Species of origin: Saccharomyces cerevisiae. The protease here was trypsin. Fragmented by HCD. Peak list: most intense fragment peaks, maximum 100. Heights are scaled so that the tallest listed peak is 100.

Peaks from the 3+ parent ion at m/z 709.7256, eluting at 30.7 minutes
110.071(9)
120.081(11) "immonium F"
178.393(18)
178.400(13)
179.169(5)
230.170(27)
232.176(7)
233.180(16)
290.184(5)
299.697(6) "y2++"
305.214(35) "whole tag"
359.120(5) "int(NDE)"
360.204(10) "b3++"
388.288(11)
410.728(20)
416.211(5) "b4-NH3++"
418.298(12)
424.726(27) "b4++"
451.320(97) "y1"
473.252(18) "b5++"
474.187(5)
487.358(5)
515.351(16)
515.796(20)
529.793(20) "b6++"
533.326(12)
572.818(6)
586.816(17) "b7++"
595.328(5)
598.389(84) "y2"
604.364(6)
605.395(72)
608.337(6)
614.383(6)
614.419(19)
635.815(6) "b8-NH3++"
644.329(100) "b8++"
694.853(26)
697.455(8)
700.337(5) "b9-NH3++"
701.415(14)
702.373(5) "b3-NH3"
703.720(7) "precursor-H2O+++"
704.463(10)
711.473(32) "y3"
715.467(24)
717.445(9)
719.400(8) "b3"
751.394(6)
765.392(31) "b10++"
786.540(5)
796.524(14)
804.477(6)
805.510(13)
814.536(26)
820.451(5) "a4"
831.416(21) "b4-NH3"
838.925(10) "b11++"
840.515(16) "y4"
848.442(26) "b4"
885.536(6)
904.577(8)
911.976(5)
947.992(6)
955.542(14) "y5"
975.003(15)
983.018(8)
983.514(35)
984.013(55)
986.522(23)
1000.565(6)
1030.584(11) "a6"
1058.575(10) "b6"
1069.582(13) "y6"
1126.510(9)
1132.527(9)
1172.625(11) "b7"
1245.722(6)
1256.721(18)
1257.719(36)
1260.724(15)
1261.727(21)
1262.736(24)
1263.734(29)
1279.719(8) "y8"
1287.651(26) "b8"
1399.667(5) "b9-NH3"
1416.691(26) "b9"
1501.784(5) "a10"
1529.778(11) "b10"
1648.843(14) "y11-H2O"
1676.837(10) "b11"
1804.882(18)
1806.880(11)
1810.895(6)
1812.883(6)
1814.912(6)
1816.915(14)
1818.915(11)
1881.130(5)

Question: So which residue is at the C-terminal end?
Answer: K = lysine.

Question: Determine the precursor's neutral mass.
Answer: With 1.00728 as the proton mass, (m/z − 1.00728) × 3 = 2126.155 Da.

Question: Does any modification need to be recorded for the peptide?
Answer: Yes. Mods: a TMTpro tag on the N-terminus and a TMTpro tag on K12.

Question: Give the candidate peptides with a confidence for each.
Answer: [TMTpro]-REEEPLNDELFK[TMTpro]
Assignment confidence: 0.99
Looks chimeric with: [TMTpro]-IDALSYK[TMTpro], charge 2, m/z 709.43; its peaks: 533.326 (b2); 604.364 (b3); 614.383 (y2); 701.415 (y3); 717.445 (b4); 804.477 (b5); 885.536 (y5); 1000.565 (y6)